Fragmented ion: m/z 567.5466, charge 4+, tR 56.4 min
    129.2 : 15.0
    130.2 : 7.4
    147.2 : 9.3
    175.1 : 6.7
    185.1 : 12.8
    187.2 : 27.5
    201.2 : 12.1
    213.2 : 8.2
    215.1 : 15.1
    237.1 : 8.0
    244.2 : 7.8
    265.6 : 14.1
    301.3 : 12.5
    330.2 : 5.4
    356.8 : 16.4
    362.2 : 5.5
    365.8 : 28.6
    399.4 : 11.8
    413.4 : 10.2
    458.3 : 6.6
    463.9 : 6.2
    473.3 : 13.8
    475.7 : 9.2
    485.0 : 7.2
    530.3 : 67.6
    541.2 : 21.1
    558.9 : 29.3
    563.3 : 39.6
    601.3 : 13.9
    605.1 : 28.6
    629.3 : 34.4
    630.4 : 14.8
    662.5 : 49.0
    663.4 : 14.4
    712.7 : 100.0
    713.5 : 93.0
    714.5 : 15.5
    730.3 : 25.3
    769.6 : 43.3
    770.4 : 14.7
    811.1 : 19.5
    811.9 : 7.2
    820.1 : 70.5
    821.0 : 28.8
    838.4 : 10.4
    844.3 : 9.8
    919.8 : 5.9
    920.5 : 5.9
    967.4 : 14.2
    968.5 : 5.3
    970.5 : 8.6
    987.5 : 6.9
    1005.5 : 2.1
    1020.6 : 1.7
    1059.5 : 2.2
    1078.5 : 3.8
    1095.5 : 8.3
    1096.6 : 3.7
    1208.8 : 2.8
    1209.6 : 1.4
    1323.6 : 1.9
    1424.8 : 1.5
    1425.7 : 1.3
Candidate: RSTQGVTLTDLQEAEKTFSR
Match confidence: 0.99
Mods: none; Molecular formula: C95H159N29O35; Calculated mass: 2266.1553 Da; Precursor error: +0.9 ppm; Intensity explained: 59%; Backbone bonds with an ion: 11 of 19; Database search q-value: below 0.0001; From protein: Protein phosphatase 1 regulatory subunit 12B (Ppp1r12b, Q8BG95); Protein positions: 643-662; Precursor neutral mass: 2266.157 Da
Fragment ions: 175.1 y1, 838.4 y7, 967.4 y8, 1095.5 y9, 1208.8 y10, 605.1 y10++, 1323.6 y11, 662.5 y11++, 1424.8 y12, 712.7 y12++, 475.7 y12+++, 769.6 y13++, 820.1 y14++, 473.3 b4, 237.1 b4++, 265.6 b5++, 629.3 b6, 730.3 b7, 365.8 b7++, 1059.5 b10, 1078.5 y9-NH3, 811.1 y14-H2O++, 129.2 a1, 601.3 a6, 530.3 b5 or b10++, 563.3 p-H2O++++, 630.4 b6 iso1, 968.5 y8 iso1, 1096.6 y9 iso1, 1425.7 y12 iso1

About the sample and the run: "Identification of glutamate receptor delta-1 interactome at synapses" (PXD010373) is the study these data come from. Taxonomy: Mus musculus. Sample conditions: strain: Swiss; material: brain synaptic membrane fraction; time: postnatal day 15; extract: immunoprecipitation, on-bead tryptic digest. Protease: trypsin. Peptides were fragmented with HCD and the spectra were recorded on Orbitrap Fusion Lumos. Low-resolution MS/MS; allow 0.5 m/z on fragment masses.